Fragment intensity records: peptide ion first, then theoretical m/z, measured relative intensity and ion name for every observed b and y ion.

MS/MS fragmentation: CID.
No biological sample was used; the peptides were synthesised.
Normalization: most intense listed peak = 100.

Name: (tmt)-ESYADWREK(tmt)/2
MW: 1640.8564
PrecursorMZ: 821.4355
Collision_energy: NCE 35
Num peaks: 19
359.213 4 b1
376.276 4 y1
424.253 8 y4^2
446.245 3 b2
505.318 3 y2
569.280 1 b7^2
609.308 3 b3
633.801 3 b8^2
642.333 14 y8^2
661.419 2 y3
680.345 4 b4
795.372 96 b5
847.499 100 y4
962.526 3 y5
1033.563 2 y6
1137.553 1 b7
1196.626 1 y7
1266.595 3 b8
1283.658 4 y8

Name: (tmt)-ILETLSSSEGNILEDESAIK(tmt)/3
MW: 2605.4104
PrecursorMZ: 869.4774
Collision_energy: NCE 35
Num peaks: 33
343.254 7 b1
376.276 100 y1
446.253 1 y6^2
456.338 6 b2
489.360 75 y2
510.774 1 y7^2
560.397 26 y3
567.316 3 y8^2
585.381 13 b3
647.429 25 y4
686.429 6 b4
709.390 7 y11^2
773.912 13 y12^2
776.472 19 y5
799.513 32 b5
817.428 12 y13^2
860.944 7 y14^2
886.545 16 b6
891.498 16 y6
904.460 4 y15^2
961.002 4 y16^2
973.577 17 b7
1011.526 4 y17^2
1020.541 16 y7
1060.609 22 b8
1132.589 9 y19^2
1133.625 23 y8
1189.651 17 b9
1246.673 4 b10
1360.716 6 b11
1473.800 13 b12
1586.884 6 b13
1715.927 3 b14

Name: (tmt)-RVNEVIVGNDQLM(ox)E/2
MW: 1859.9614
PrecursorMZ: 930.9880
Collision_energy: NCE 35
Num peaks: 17
408.180 7 y3
599.383 7 b3
663.372 100 b10^2
727.402 43 b11^2
728.425 36 b4
783.944 79 b12^2
822.330 21 y7
827.494 43 b5
857.461 57 b13^2
921.398 21 y8
940.578 36 b6
1034.482 7 y9
1039.646 71 b7
1096.668 7 b8
1210.711 7 b9
1325.737 29 b10
1566.880 7 b12

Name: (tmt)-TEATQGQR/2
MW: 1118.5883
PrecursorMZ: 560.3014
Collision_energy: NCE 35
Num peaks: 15
175.119 24 y1
303.178 18 y2
331.218 24 b1
360.199 12 y3
395.196 3 y7^2
460.260 82 b2
488.258 21 y4
531.298 70 b3
589.305 24 y5
632.345 58 b4
660.342 100 y6
760.404 79 b5
789.385 52 y7
817.425 36 b6
945.484 67 b7

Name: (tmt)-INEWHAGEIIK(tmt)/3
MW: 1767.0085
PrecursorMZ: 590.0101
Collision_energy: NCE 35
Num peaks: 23
343.254 7 b1
376.276 52 y1
394.758 9 y5^2
430.276 1 y6^2
455.243 87 b5^2
457.297 17 b2
489.360 99 y2
490.761 84 b6^2
498.806 20 y7^2
519.272 50 b7^2
583.793 27 b8^2
586.340 2 b3
602.444 51 y3
640.335 100 b9^2
656.367 1 y9^2
696.877 31 b10^2
713.388 4 y10^2
731.486 19 y4
772.419 52 b4
788.508 91 y5
859.545 68 y6
909.478 13 b5
996.604 1 y7

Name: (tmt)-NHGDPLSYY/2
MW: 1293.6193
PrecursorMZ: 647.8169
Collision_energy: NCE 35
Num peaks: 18
327.164 16 b4^2
344.213 9 b1
345.145 27 y2
375.690 22 b5^2
432.177 100 y3
475.748 82 b7^2
481.272 16 b2
538.294 11 b3
545.261 2 y4
557.280 71 b8^2
642.313 15 y5
653.320 60 b4
750.373 5 b5
757.340 4 y6
814.362 4 y7
863.457 53 b6
950.489 20 b7
951.421 11 y8